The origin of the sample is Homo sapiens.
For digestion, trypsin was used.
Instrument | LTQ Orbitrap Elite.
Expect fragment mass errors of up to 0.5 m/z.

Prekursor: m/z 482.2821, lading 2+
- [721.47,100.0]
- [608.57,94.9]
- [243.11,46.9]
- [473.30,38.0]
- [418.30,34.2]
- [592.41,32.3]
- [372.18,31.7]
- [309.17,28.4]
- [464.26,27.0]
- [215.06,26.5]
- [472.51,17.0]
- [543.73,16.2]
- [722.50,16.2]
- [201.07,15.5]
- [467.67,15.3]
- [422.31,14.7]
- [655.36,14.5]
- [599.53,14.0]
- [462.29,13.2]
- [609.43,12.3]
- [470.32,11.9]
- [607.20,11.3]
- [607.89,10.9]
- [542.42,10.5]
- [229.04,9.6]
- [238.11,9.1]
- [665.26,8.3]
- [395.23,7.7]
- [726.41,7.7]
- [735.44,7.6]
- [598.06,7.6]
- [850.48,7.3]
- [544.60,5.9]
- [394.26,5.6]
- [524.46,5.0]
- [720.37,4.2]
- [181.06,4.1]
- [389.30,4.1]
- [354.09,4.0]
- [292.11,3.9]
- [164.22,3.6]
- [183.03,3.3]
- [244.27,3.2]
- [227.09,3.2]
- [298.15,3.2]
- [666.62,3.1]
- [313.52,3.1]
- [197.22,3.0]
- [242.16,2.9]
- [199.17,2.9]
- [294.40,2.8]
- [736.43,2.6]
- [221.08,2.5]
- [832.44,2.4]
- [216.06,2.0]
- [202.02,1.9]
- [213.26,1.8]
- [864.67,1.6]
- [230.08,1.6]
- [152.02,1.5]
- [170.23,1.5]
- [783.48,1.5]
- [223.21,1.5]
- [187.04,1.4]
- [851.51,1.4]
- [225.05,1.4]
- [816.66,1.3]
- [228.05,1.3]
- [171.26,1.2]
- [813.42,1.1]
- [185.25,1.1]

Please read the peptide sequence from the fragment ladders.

The 2+ precursor at m/z 482.2821 corresponds to a neutral mass of 962.550 Da.

With water plus a proton (19.018) as the starting point, the y ladder from the C-terminus reads:
y(n) 181.06: +162.04 = a stretch of undetermined residues
y(n) 238.11: +57.05 = G
y(n) 309.17: +71.06 = A
y(n) 422.31: +113.14 = L/I
y(n) 592.41: +170.10 = a gap (could be A + V, or G + L/I, in either order)
y(n) 721.47: +129.06 = E
y(n) 850.48: +129.01 = E
Final y -> MH+: 113.08 = L/I

b series (read from the N-terminus; start 1.007, a proton):
b2 243.11: +242.10 = a gap (could be E + L/I, or K/Q + N, in either order)
b3 372.18: +129.07 = E
b5 542.42: +170.24 = a gap (could be A + V, or G + L/I, in either order)
b6 655.36: +112.94 = L/I
b7 726.41: +71.05 = A
b8 783.48: +57.07 = G
From the end of the b ladder to the whole peptide (MH+, less water): 162.07 = a stretch of undetermined residues

The steps fix LEE(170.24 Da)LAG(162.04 Da), where a mass stands for residues that they leave open. Each L may be isoleucine.

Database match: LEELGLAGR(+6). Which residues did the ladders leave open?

- LG: calculated 170.106, observed 170.24
- R(+6): calculated 162.121, observed 162.04
Its calculated mass is 962.549 Da, and the precursor gives 962.550.

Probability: 99%
Marked peaks: 181.06 (y1), 238.11 (y2), 309.17 (y3), 422.31 (y4), 592.41 (y6), 721.47 (y7), 850.48 (y8), 243.11 (b2), 372.18 (b3), 542.42 (b5), 655.36 (b6), 726.41 (b7), 783.48 (b8), 164.22 (y1-NH3), 221.08 (y2-NH3), 292.11 (y3-NH3), 462.29 (y5-NH3), 832.44 (y8-H2O), 354.09 (b3-H2O), 215.06 (a2), 473.30 (precursor-H2O²⁺), 722.50 (y7 13C), 851.51 (y8 13C)